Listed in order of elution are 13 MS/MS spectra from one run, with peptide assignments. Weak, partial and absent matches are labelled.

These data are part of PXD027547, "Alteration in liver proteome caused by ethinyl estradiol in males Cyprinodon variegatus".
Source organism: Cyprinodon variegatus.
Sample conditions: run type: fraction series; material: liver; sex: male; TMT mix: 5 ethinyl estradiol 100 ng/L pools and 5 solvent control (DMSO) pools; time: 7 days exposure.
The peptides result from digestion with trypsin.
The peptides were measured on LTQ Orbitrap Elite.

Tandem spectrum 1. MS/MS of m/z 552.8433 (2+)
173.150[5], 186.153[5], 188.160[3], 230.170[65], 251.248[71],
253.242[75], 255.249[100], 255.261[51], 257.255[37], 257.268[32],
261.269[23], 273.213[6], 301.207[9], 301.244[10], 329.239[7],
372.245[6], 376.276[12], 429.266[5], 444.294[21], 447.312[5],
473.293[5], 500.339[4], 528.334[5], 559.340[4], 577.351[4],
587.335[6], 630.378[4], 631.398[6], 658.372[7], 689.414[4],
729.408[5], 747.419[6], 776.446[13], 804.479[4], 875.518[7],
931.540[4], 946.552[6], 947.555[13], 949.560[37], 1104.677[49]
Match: (tmt)-VSGNAAK(tmt) (85%); alternatively something else (15%)
Precursor mass error: +1.4 ppm
Matched intensity: 27%
Bond coverage: 6 of 6
Marked peaks:
  376.276 y1
  447.312 y2
  689.414 y5
  776.446 y6
  329.239 b1
  473.293 b3
  587.335 b4
  658.372 b5
  729.408 b6
  500.339 y3-H2O
  301.244 a1
  559.340 a4
  630.378 a5
  1104.677 precursor
  230.170 cleaved tag

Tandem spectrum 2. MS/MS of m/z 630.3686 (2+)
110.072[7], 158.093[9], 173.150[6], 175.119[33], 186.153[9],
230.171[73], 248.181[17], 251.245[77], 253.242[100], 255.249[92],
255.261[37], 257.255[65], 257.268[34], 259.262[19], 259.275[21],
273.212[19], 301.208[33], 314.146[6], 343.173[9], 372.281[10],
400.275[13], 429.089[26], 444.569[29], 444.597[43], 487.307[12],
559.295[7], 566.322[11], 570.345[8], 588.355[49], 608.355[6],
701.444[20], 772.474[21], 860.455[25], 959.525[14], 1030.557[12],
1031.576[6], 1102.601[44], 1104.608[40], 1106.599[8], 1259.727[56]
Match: (tmt)-AVSTIAQNAR (99%)
Precursor mass error: +2.4 ppm
Matched intensity: 37%
Bond coverage: 7 of 9
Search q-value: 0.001
Protein's organism: Cyprinodon variegatus
Specificity: one end was not made by the enzyme
Marked peaks:
  175.119 y1
  559.295 y5
  860.455 y8
  959.525 y9
  301.208 b1
  400.275 b2
  487.307 b3
  588.355 b4
  701.444 b5
  772.474 b6
  158.093 y1-NH3
  343.173 y3-NH3
  570.345 b4-H2O
  273.212 a1
  372.281 a2
  1259.727 precursor
  314.146 internal-AQN
  230.171 cleaved tag

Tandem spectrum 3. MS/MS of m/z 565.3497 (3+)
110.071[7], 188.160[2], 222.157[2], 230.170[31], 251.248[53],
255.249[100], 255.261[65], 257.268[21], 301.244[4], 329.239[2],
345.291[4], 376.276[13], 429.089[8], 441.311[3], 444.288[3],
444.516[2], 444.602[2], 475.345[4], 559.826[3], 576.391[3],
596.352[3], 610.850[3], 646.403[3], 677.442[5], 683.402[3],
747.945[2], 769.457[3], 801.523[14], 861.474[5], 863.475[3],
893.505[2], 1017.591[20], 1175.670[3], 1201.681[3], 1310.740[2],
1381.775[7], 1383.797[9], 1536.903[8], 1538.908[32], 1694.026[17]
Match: (tmt)-VK(tmt)DTN(deam)TTVK(tmt) (98%)
Precursor mass error: +2.5 ppm
Matched intensity: 26%
Bond coverage: 6 of 8
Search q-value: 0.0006
Marked peaks:
  376.276 y1
  475.345 y2
  576.391 y3
  677.442 y4
  893.505 y6
  683.402 y8(2+)
  329.239 b1
  801.523 b3
  1017.591 b5
  559.826 b6(2+)
  1201.681 b7-H2O
  301.244 a1
  1694.026 precursor
  230.170 cleaved tag

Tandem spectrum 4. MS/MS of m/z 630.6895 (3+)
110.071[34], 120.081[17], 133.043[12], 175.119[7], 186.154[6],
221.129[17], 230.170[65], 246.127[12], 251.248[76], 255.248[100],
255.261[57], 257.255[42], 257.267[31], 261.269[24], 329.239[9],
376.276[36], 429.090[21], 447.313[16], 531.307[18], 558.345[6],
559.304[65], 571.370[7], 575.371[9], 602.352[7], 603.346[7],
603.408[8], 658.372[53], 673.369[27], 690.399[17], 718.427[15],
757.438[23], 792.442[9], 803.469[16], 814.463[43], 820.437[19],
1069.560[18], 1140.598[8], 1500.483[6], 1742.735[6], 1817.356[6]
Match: (tmt)-GSGGAVVGLC(cam)LDQAK(tmt) (99%)
Precursor mass error: +1.1 ppm
Matched intensity: 42%
Bond coverage: 8 of 14
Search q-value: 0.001
Protein's organism: Cyprinodon variegatus
Specificity: one end was not made by the enzyme
Marked peaks:
  376.276 y1
  447.313 y2
  575.371 y3
  690.399 y4
  559.304 b5
  658.372 b6
  757.438 b7
  814.463 b8
  558.345 y3-NH3
  673.369 y4-NH3
  1069.560 b10-H2O
  531.307 a5
  133.043 C(cam) immonium
  230.170 cleaved tag

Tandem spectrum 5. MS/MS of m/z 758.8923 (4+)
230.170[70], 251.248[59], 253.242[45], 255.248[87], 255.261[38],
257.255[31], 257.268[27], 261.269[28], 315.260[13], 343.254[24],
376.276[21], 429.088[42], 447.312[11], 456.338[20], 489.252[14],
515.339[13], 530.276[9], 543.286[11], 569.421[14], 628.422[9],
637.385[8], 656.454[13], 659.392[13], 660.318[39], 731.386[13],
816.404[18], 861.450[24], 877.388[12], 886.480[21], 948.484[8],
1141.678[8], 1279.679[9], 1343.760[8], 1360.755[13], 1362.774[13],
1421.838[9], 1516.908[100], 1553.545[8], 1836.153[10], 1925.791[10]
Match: (tmt)-GSDGNVGPAGPAGPLGAAGPP(ox)GFP(ox)GGP(ox)GP(ox)K(tmt) (30%); alternatively something else (70%)
Marked peaks:
  376.276 y1
  659.392 y4
  886.480 y7
  489.252 b3
  660.318 b5
  816.404 b7
  230.170 cleaved tag

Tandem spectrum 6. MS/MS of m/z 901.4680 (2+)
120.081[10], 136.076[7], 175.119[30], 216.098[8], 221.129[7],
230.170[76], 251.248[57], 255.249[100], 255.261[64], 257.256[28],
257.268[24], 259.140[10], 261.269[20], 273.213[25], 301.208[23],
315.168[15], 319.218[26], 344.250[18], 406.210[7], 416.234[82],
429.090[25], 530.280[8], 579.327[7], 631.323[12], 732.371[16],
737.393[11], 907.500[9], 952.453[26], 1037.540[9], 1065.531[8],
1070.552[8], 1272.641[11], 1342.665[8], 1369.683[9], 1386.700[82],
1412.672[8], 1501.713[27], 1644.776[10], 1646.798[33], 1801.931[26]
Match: (tmt)-AN(deam)NTTYGLASGVFTR (99%)
Precursor mass error: +0.3 ppm
Matched intensity: 57%
Bond coverage: 10 of 14
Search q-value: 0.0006
Protein's organism: Cyprinodon variegatus
Marked peaks:
  175.119 y1
  579.327 y5
  737.393 y7
  907.500 y9
  1070.552 y10
  1272.641 y12
  1386.700 y13
  1501.713 y14
  301.208 b1
  416.234 b2
  530.280 b3
  631.323 b4
  732.371 b5
  952.453 b7
  1065.531 b8
  259.140 y2-NH3
  406.210 y3-NH3
  1369.683 y13-NH3
  273.213 a1
  1037.540 a8
  1801.931 precursor
  216.098 internal-NT
  315.168 internal-ASGV
  120.081 F immonium
  136.076 Y immonium
  230.170 cleaved tag

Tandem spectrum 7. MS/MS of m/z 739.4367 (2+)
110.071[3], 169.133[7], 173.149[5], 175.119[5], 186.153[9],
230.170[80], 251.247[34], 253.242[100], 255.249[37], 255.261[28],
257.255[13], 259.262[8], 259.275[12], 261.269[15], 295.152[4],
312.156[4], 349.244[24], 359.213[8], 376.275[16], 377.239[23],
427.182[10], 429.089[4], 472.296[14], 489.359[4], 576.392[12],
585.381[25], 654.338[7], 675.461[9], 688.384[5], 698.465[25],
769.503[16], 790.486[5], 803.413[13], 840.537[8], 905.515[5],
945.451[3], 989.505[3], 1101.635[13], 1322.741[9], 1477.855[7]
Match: (tmt)-FPVDDVSLK(tmt) (99%)
Precursor mass error: -0.4 ppm
Matched intensity: 36%
Bond coverage: 7 of 8
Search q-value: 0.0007
Protein's organism: Cyprinodon variegatus
Specificity: one end was not made by the enzyme
Marked peaks:
  376.275 y1
  489.359 y2
  576.392 y3
  675.461 y4
  790.486 y5
  905.515 y6
  1101.635 y8
  377.239 b1
  688.384 b4
  803.413 b5
  989.505 b7
  349.244 a1
  312.156 internal-PVD
  427.182 internal-PVDD
  230.170 cleaved tag

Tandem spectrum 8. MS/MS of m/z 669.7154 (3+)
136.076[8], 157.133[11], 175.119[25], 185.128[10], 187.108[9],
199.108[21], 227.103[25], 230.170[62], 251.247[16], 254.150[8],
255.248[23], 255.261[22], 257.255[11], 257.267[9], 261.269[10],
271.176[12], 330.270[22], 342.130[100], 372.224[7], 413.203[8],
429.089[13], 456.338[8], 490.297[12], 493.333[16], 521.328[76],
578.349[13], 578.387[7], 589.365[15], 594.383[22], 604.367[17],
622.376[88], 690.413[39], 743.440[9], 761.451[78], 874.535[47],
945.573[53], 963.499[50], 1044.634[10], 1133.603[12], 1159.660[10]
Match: K(tmt)YTPEDVAIATVTTLR (98%)
Precursor mass error: -0.4 ppm
Matched intensity: 85%
Bond coverage: 11 of 15
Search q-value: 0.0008
Marked peaks:
  175.119 y1
  490.297 y4
  589.365 y5
  690.413 y6
  761.451 y7
  874.535 y8
  945.573 y9
  1044.634 y10
  1159.660 y11
  521.328 b2
  622.376 b3
  963.499 b6
  1133.603 b8
  271.176 y2-NH3
  372.224 y3-NH3
  743.440 y7-H2O
  604.367 b3-H2O
  330.270 a1
  493.333 a2
  594.383 a3
  157.133 internal-AI-CO
  185.128 internal-AI
  199.108 internal-TP
  227.103 internal-PE
  342.130 internal-PED
  136.076 Y immonium
  230.170 cleaved tag

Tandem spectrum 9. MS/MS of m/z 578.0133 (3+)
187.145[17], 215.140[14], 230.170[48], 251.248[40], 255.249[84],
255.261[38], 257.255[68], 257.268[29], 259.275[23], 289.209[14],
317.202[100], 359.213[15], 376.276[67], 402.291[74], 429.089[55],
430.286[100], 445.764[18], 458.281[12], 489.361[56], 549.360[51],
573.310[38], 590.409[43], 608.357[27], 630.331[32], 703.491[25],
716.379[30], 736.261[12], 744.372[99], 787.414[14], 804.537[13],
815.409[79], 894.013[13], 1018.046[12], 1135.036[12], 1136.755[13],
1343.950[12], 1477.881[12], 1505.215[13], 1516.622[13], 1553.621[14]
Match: (tmt)-EVN(deam)GNALTLTLK(tmt) (99%)
Precursor mass error: -0.2 ppm
Matched intensity: 46%
Bond coverage: 11 of 11
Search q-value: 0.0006
Protein's organism: Cyprinodon variegatus
Marked peaks:
  376.276 y1
  489.361 y2
  590.409 y3
  703.491 y4
  804.537 y5
  359.213 b1
  458.281 b2
  573.310 b3
  630.331 b4
  744.372 b5
  815.409 b6
  430.286 a2
  716.379 a5
  787.414 a6
  230.170 cleaved tag

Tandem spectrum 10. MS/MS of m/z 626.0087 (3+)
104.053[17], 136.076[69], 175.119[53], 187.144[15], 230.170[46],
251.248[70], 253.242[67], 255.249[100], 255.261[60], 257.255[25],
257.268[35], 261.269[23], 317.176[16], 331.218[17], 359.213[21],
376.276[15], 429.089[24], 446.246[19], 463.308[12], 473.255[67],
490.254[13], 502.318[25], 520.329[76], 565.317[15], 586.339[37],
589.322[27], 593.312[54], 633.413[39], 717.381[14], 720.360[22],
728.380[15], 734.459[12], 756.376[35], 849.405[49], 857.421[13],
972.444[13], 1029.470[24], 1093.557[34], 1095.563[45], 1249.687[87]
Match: (tmt)-ESFYTN(deam)GLTLGSK(tmt) (90%)
Precursor mass error: +0.6 ppm
Matched intensity: 37%
Bond coverage: 12 of 12
Protein's organism: Cyprinodon variegatus
Marked peaks:
  376.276 y1
  463.308 y2
  520.329 y3
  633.413 y4
  734.459 y5
  359.213 b1
  446.246 b2
  593.312 b3
  756.376 b4
  857.421 b5
  972.444 b6
  1029.470 b7
  502.318 y3-H2O
  331.218 a1
  565.317 a3
  728.380 a4
  136.076 Y immonium
  230.170 cleaved tag

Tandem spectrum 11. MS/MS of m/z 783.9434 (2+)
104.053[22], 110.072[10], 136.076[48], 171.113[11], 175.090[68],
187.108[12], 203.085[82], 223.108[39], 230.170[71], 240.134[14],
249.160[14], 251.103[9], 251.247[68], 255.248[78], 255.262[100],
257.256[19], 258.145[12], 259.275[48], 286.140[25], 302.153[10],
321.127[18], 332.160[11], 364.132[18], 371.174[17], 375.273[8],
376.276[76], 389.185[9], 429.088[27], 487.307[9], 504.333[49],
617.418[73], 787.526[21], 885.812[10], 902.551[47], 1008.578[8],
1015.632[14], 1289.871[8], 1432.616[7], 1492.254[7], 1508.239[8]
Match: MAVSYIDGILQK(tmt) (99%)
Precursor mass error: +2.1 ppm
Matched intensity: 61%
Bond coverage: 9 of 11
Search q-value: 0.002
Protein's organism: Cyprinodon variegatus
Marked peaks:
  376.276 y1
  504.333 y2
  617.418 y3
  787.526 y5
  902.551 y6
  1015.632 y7
  203.085 b2
  302.153 b3
  389.185 b4
  487.307 y2-NH3
  371.174 b4-H2O
  175.090 a2
  171.113 internal-AV
  187.108 internal-VS
  223.108 internal-SY-CO
  240.134 internal-AVS-H2O
  251.103 internal-SY
  258.145 internal-AVS
  286.140 internal-IDG
  104.053 M immonium
  136.076 Y immonium
  230.170 cleaved tag

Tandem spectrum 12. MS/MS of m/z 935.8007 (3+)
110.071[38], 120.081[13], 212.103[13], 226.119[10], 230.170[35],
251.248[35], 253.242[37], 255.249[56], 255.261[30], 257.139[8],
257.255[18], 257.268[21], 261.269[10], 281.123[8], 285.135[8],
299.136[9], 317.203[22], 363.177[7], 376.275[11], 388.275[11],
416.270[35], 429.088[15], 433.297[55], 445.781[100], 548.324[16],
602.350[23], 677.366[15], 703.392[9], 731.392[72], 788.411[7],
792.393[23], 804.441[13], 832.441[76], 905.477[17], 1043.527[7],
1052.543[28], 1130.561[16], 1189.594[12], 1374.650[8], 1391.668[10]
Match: (tmt)-SVWETPNSFNPQHFLDEN(deam)GK(tmt) (99%)
Precursor mass error: -0.3 ppm
Matched intensity: 66%
Bond coverage: 16 of 19
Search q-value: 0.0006
Protein's organism: Cyprinodon variegatus
Marked peaks:
  376.275 y1
  433.297 y2
  548.324 y3
  677.366 y4
  792.393 y5
  905.477 y6
  1052.543 y7
  1189.594 y8
  317.203 b1
  416.270 b2
  602.350 b3
  731.392 b4
  832.441 b5
  1043.527 b7
  1130.561 b8
  1391.668 b10
  1374.650 b10-NH3
  388.275 a2
  703.392 a4
  804.441 a5
  212.103 internal-PN
  226.119 internal-PQ
  257.139 internal-HF-CO
  281.123 internal-PNS-H2O
  285.135 internal-HF
  299.136 internal-PNS
  363.177 internal-PQH
  110.071 H immonium
  120.081 F immonium
  230.170 cleaved tag

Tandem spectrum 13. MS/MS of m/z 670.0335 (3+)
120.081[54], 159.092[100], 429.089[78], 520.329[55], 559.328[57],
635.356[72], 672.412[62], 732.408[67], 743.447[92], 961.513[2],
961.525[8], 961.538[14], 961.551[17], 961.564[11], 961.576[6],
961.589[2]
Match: (tmt)-ESIIAFAWEPN(deam)GSK(tmt) (65%); alternatively something else (35%)
Marked peaks:
  520.329 y3
  635.356 y4
  732.408 y5
  559.328 b3
  672.412 b4
  743.447 b5
  961.551 b7
  120.081 F immonium
  159.092 W immonium